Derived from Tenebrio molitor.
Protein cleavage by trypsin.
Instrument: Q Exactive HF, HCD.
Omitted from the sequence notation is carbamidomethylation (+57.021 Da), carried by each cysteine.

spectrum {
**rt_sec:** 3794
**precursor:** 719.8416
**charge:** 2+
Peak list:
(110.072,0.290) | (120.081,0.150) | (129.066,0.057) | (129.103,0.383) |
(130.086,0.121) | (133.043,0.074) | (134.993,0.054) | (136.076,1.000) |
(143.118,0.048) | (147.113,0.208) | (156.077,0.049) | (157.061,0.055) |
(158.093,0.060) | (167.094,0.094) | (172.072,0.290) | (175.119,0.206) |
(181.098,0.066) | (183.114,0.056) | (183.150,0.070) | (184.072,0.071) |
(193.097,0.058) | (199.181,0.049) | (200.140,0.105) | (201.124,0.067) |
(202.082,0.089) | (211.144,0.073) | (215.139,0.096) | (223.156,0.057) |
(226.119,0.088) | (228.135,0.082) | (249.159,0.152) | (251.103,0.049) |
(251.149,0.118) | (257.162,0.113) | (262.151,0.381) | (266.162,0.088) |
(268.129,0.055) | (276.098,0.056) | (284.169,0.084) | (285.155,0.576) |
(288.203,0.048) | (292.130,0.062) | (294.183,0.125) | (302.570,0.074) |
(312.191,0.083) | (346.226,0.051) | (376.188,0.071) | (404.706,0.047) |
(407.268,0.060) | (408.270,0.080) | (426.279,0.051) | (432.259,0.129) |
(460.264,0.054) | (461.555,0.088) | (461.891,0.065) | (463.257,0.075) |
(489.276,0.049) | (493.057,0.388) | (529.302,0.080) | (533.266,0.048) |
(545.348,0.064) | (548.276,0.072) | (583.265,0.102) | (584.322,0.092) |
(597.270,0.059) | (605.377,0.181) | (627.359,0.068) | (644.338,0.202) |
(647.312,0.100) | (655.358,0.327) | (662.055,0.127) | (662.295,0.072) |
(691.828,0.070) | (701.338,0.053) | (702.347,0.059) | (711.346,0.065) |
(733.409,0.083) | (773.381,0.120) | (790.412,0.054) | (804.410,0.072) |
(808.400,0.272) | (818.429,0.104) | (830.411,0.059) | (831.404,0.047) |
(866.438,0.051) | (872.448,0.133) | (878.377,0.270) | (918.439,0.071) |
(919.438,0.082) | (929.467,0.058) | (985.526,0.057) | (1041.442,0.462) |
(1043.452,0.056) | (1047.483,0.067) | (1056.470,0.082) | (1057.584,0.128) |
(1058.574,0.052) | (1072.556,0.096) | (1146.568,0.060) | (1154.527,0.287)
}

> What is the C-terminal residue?
Arginine (R).

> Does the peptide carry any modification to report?
None.

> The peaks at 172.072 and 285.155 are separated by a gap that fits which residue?
A gap of 113.083 fits leucine or isoleucine (L/I), residue mass 113.084.

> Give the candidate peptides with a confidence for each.
NGLLYCANVGDSR
Match confidence: high, 99%

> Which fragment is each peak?
y1 = 175.119, y2 = 262.151, y5 = 533.266, y6 = 647.312, y8 = 878.377, y9 = 1041.442, y10 = 1154.527, b2 = 172.072, b3 = 285.155, y1-NH3 = 158.093, b3-NH3 = 268.129, a3 = 257.162, imm C(cam) = 133.043, imm Y = 136.076